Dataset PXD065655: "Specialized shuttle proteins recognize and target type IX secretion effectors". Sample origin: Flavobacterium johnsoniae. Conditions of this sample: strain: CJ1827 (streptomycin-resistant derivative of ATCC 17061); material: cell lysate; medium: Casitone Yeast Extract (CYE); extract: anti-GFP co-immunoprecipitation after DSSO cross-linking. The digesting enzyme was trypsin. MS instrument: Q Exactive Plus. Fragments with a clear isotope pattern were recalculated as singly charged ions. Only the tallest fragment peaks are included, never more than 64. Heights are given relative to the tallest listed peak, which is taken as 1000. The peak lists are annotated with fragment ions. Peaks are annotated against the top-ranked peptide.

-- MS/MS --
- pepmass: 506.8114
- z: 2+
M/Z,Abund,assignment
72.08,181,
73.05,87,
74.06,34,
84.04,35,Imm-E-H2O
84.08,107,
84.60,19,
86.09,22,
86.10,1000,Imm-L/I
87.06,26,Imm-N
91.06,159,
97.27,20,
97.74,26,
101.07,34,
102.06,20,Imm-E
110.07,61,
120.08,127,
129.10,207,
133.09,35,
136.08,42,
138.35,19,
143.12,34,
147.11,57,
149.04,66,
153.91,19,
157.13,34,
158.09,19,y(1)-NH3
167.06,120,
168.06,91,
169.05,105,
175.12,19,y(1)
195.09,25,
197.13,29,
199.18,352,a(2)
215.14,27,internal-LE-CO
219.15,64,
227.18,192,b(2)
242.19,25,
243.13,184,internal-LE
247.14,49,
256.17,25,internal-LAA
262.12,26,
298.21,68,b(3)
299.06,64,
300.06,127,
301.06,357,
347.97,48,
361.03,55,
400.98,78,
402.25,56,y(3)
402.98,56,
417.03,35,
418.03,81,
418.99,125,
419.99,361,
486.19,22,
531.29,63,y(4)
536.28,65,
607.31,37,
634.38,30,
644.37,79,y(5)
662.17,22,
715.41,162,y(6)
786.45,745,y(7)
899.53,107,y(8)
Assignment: ILAALELNR
Confidence in the match: almost certain
Mods: none | Mass error: +0.6 ppm | Share of listed intensity explained: 48% | Backbone bonds with an ion: 7 of 8 | Neutral mass: 1011.608 Da